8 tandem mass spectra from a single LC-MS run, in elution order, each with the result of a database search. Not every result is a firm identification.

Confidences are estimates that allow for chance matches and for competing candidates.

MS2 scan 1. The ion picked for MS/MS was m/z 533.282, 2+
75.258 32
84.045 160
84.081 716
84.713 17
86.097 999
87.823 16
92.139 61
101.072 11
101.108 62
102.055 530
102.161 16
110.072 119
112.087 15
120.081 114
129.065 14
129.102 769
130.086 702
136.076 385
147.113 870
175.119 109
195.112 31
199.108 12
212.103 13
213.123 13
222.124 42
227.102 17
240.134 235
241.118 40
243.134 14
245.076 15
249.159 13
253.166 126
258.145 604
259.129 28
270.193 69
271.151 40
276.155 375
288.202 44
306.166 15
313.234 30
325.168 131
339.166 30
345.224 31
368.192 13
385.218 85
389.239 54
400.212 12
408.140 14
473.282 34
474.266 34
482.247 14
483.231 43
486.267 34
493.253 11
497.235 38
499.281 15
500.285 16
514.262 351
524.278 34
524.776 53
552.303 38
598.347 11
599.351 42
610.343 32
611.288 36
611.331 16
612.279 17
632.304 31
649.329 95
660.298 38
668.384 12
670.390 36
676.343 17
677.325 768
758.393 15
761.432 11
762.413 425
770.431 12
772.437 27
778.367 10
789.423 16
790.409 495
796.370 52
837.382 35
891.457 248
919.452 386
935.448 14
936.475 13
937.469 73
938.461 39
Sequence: none found

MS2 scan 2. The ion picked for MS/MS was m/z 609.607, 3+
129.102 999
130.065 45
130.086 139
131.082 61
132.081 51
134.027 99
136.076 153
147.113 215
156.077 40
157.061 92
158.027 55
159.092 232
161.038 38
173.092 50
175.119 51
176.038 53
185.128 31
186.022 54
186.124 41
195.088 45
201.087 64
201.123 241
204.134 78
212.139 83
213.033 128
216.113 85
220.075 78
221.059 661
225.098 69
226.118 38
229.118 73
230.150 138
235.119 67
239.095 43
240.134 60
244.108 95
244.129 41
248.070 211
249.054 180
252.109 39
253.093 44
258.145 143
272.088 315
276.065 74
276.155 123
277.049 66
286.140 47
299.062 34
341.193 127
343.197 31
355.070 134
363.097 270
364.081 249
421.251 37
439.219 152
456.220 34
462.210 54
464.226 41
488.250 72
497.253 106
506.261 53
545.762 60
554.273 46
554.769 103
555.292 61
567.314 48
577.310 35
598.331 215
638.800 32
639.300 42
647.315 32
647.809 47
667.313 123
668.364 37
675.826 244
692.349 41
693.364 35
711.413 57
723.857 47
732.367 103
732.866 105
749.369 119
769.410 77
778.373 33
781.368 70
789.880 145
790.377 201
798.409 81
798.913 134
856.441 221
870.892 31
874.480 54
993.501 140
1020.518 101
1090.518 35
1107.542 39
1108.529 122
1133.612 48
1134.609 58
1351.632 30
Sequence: SC(+57.02)DIGWN(+0.98)HSTTKYEK
Estimated confidence: 60%
Other candidates: SC(+57.02)DIGWNHSTTKYEK isolated at M+1 (confidence 15%)
Either deamidation, or the instrument picked a heavier isotope.
Peaks accounted for for the first candidate:
- 129.102: y1-H2O
- 130.086: y1-NH3
- 136.076: immonium Y
- 147.113: y1
- 159.092: immonium W
- 220.075: a2
- 248.070: b2
- 258.145: y2-H2O
- 276.155: y2
- 286.140: int. DIG
- 363.097: b3
- 439.219: y3
- 488.250: y8-H2O 2+
- 497.253: y8 2+
- 545.762: y9-H2O 2+
- 554.769: y9 2+
- 567.314: y4
- 638.800: y10-H2O 2+
- 639.300: y10-NH3 2+
- 647.809: y10 2+
- 667.313: y11-H2O 2+
- 668.364: y5
- 723.857: y12-H2O 2+
- 732.866: y12 2+
- 769.410: y6
- 781.368: y13-H2O 2+
- 790.377: y13 2+
- 856.441: y7
- 993.501: y8
- 1090.518: y9-H2O
- 1108.529: y9
- 1351.632: y11

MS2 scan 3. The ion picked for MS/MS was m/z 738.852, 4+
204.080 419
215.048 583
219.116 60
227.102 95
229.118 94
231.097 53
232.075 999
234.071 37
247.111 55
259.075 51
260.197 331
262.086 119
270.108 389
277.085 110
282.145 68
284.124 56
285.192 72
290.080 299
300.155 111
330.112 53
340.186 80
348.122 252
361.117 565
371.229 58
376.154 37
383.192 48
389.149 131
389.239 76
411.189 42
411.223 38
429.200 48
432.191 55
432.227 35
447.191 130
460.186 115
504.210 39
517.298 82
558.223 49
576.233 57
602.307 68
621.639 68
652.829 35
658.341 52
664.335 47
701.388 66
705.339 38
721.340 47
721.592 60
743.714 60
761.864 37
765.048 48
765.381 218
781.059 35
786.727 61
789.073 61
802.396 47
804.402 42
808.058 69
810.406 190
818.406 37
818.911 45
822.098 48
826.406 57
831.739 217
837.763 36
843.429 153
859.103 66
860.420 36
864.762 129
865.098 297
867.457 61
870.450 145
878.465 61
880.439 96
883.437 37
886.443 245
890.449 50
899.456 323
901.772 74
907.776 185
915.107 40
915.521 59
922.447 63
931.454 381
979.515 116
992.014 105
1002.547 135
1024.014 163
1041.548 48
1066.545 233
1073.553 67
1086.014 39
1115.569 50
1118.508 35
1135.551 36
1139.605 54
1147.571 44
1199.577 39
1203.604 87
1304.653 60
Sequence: AC(+57.02)EVAEM(+31.99)VGKPEIAMTHSTITM(+15.99)GAELK
Estimated confidence: 55%
Other candidates: AC(+57.02)EVAEMVGKPEIAM(+31.99)THSTITM(+15.99)GAELK (confidence 30%)
Positional isomers that this scan does not fully resolve.
Peaks accounted for for the first candidate:
- 204.080: a2
- 232.075: b2
- 260.197: y2
- 282.145: int. EVA-H2O
- 285.192: int. VGK
- 300.155: int. EVA
- 340.186: int. PEI
- 361.117: b3
- 371.229: y3-H2O
- 383.192: y7 2+
- 389.149: int. C(+57.02)EV
- 389.239: y3
- 411.223: int. PEIA
- 429.200: int. EVAE
- 432.191: a4
- 460.186: b4
- 517.298: y5
- 602.307: y11 2+
- 652.829: y12 2+
- 664.335: y6
- 701.388: y7-CH4SO
- 765.048: y21 3+
- 765.381: y7
- 808.058: y22 3+
- 810.406: y15 2+
- 831.739: y23 3+
- 864.762: y24 3+
- 865.098: y24 3+ isotope
- 878.465: y8
- 907.776: y25 3+
- 979.515: y9
- 1002.547: y10-CH4SO
- 1066.545: y10
- 1139.605: y11-CH4SO
- 1203.604: y11
- 1304.653: y12

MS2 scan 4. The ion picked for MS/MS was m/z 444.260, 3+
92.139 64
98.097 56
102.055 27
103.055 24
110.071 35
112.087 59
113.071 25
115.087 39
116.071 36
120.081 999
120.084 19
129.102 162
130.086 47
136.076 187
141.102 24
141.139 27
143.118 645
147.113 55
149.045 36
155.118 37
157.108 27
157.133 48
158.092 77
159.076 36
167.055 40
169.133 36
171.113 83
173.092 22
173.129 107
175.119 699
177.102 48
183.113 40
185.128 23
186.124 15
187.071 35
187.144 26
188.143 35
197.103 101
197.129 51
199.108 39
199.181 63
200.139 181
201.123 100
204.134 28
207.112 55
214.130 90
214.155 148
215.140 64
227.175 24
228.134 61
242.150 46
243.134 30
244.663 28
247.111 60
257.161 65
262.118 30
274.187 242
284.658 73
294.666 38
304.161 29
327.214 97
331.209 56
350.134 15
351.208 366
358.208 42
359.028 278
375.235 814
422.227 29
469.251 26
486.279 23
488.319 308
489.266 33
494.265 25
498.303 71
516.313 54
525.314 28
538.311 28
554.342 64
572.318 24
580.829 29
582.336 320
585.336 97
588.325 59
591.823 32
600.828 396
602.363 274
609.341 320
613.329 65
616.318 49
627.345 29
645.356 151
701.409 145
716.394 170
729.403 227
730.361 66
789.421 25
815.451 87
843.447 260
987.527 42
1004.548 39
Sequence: no reliable match

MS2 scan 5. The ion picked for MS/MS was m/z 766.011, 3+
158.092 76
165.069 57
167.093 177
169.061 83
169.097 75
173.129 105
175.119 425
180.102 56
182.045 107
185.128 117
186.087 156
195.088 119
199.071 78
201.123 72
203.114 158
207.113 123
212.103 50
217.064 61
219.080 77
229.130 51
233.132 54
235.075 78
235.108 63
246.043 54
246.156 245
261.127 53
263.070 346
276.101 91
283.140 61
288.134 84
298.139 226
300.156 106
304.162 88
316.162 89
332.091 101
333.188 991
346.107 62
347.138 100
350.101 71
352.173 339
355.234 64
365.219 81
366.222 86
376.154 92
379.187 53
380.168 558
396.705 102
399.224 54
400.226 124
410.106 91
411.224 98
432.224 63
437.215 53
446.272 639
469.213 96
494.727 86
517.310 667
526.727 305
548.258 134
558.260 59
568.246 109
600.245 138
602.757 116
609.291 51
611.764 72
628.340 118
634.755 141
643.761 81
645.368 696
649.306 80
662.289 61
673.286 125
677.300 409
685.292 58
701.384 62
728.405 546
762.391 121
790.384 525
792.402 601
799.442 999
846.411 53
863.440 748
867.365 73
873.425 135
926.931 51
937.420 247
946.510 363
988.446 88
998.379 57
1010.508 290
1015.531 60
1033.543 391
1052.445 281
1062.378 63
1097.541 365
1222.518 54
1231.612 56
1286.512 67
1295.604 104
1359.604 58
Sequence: GQGHPAEIM(+31.99)DMSFAM(+15.99)QALSAR
Estimated confidence: 55%
Other candidates: GQGHPAEIMDM(+31.99)SFAM(+15.99)QALSAR (confidence 30%)
Positional isomers that this scan does not fully resolve.
Peaks accounted for for the first candidate:
- 158.092: a2
- 167.093: int. GH-CO
- 169.061: b2-NH3
- 169.097: int. PA
- 173.129: int. LS-CO
- 175.119: y1
- 185.128: int. AL
- 186.087: b2
- 195.088: int. GH
- 201.123: int. LS
- 207.113: int. SF-CO
- 219.080: int. MS
- 229.130: y2-NH3
- 235.108: int. SF
- 246.156: y2
- 276.101: int. M(+15.99)Q
- 298.139: int. PAE
- 316.162: y3-NH3
- 333.188: y3
- 347.138: int. AM(+15.99)Q
- 352.173: a4
- 380.168: b4
- 396.705: y7 2+
- 400.226: y8-CH4SO 2+
- 410.106: int. M(+31.99)DM
- 411.224: int. PAEI
- 432.224: y8 2+
- 446.272: y4
- 517.310: y5
- 548.258: b6
- 600.245: b11 2+
- 628.340: y6-NH3
- 634.755: b12-H2O 2+
- 643.761: b12 2+
- 645.368: y6
- 649.306: a7
- 677.300: b7
- 728.405: y7-CH4SO
- 762.391: a8
- 790.384: b8
- 792.402: y7
- 799.442: y8-CH4SO
- 846.411: y8-NH3
- 863.440: y8
- 946.510: y9-CH4SO
- 1010.508: y9
- 1033.543: y10-CH4SO
- 1052.445: b20-H2O 2+
- 1097.541: y10
- 1286.512: b12

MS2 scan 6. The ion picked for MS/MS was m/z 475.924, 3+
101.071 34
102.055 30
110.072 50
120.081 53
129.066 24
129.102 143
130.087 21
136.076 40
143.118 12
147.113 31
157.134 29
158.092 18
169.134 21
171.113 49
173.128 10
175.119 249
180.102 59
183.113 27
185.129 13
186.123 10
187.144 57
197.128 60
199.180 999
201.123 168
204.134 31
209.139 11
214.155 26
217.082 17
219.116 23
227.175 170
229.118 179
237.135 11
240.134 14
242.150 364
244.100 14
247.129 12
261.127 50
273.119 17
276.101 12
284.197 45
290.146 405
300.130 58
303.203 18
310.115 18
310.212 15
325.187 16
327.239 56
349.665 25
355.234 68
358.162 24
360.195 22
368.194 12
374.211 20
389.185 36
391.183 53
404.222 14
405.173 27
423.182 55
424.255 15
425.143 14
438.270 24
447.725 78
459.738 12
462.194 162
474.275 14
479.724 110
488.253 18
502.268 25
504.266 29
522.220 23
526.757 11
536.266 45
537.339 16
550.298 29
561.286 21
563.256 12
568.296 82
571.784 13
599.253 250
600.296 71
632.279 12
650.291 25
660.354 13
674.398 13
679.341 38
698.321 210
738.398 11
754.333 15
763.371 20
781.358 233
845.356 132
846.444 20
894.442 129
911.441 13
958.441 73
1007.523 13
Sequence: not identified

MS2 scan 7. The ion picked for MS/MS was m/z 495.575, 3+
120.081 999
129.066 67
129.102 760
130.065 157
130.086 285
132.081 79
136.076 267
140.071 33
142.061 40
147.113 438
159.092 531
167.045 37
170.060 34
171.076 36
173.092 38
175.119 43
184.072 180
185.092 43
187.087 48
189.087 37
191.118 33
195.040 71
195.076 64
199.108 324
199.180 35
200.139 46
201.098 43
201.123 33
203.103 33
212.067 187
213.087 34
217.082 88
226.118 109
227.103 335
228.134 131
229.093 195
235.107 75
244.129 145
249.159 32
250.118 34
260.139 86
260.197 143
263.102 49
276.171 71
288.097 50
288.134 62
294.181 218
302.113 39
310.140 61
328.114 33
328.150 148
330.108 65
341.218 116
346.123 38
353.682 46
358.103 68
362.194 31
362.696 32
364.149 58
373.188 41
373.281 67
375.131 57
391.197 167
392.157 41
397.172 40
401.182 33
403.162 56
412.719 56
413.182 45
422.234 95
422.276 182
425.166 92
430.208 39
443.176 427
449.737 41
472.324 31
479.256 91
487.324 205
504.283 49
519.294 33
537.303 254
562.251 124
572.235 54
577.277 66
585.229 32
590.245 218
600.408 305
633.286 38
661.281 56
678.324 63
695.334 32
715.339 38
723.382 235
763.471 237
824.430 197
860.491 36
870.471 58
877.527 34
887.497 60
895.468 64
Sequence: PETDFATWDKFK
Estimated confidence: 99%
Other candidates: none found
PTMs: none | Theoretical neutral mass: 1483.6983 Da | Share of listed intensity explained: 63% | Peptide ends: one end was not made by the enzyme
Peaks accounted for:
- 120.081: immonium F
- 129.102: y1-H2O
- 130.086: y1-NH3
- 147.113: y1
- 159.092: immonium W
- 173.092: int. AT
- 189.087: int. TD-CO
- 199.108: a2
- 217.082: int. TD
- 227.103: b2
- 235.107: int. DF-CO
- 244.129: int. DK
- 260.139: int. TW-CO
- 263.102: int. DF
- 276.171: y2-H2O
- 288.134: int. TW
- 294.181: y2
- 302.113: int. WD
- 310.140: b3-H2O
- 328.114: int. ETD-H2O
- 328.150: b3
- 346.123: int. ETD
- 353.682: y5-NH3 2+
- 362.194: y5 2+
- 364.149: int. TDF
- 391.197: int. DKF
- 403.162: int. TWD
- 412.719: y6 2+
- 422.276: y3
- 425.166: b4-H2O
- 430.208: int. WDK
- 443.176: b4
- 519.294: y4-H2O
- 537.303: y4
- 562.251: a5
- 572.235: b5-H2O
- 577.277: int. WDKF
- 590.245: b5
- 633.286: a6
- 661.281: b6
- 723.382: y5
- 824.430: y6
- 895.468: y7

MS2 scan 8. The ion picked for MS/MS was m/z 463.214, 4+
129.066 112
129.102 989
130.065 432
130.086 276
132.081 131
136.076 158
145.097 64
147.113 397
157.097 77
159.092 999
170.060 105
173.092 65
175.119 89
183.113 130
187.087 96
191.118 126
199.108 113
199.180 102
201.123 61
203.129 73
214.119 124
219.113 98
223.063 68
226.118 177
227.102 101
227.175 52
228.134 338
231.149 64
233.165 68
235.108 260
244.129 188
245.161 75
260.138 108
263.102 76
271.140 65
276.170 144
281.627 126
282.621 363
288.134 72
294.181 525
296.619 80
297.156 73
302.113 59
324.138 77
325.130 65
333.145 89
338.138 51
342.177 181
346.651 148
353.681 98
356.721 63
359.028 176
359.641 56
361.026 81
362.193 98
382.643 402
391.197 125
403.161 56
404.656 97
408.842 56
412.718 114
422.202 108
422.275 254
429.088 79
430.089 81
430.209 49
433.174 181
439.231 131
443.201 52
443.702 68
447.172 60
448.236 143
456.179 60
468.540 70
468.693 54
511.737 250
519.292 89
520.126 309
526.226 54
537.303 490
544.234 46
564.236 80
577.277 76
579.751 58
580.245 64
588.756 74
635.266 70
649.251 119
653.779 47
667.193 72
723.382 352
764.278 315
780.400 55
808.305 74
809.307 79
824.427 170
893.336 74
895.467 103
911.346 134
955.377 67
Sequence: AGVNPETDFATWDKFK and an aluminium ion in place of three protons (+23.958 Da), position not fixed by the fragments
Estimated confidence: 90%
Other candidates: none found
Peaks accounted for:
- 129.066: b2
- 129.102: y1-H2O
- 130.086: y1-NH3
- 147.113: y1
- 159.092: immonium W
- 203.129: y3-NH3 2+
- 228.134: b3
- 271.140: int. GVN
- 276.170: y2-H2O
- 294.181: y2
- 342.177: b4
- 353.681: y5-NH3 2+
- 362.193: y5 2+
- 391.197: int. DKF
- 403.161: int. TWD
- 412.718: y6 2+
- 422.202: b5-NH3
- 422.275: y3
- 430.209: int. WDK
- 439.231: b5
- 448.236: y7 2+
- 519.292: y4-H2O
- 537.303: y4
- 577.277: int. WDKF
- 723.382: y5
- 808.305: b8
- 824.427: y6
- 895.467: y7
- 955.377: b9

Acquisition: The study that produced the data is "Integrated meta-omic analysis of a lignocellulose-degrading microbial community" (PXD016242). Experimental condition: organism: SEM1b microbial consortium (Ruminiclostridium thermocellum, Coprothermobacter proteolyticus, Methanothermobacter thermautotrophicus and others); material: cells from culture; medium: spruce cellulose medium; time: 23 h. Protease: trypsin. MS2 spectra: HCD, acquired on Q Exactive.